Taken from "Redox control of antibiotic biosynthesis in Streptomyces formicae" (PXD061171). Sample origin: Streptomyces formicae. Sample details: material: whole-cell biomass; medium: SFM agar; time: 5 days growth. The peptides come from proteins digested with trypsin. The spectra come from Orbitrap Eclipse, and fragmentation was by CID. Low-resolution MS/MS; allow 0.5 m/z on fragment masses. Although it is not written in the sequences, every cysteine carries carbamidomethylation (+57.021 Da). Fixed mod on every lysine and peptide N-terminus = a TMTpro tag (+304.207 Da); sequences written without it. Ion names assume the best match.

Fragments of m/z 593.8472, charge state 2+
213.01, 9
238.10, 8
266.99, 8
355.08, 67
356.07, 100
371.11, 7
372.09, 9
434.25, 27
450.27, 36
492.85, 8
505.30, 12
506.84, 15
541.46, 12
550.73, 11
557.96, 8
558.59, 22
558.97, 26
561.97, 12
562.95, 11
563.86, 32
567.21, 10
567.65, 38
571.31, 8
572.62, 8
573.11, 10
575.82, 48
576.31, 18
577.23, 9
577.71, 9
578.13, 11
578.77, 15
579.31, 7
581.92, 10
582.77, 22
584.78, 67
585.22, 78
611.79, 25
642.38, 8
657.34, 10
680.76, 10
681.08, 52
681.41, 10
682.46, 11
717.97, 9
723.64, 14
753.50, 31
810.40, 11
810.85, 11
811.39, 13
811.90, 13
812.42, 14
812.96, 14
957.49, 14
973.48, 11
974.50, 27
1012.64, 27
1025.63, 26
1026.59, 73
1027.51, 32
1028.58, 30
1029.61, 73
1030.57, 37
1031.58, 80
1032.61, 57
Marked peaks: 682.46 y6; 753.50 y7 +A; 434.25 b1 +E; 505.30 b2 +A; 642.38 b3 +H; 450.27 b6^2 +SLG; 1012.64 b7 +L; 585.22 parent-H2O^2
Possible peptides:
1. EAHSLGLR | 0.90
Mods: only the fixed ones
Calculated monoisotopic mass: 1185.6791 Da
Cleavages seen: 5 of 7
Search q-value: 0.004
Protein: Alpha-glucosidase (KY5_2226, A0A291Q728)
Protein positions: 102-109
Species: Streptomyces formicae
Neutral mass: 1185.680 Da
Order not shown by the fragments: S4-G6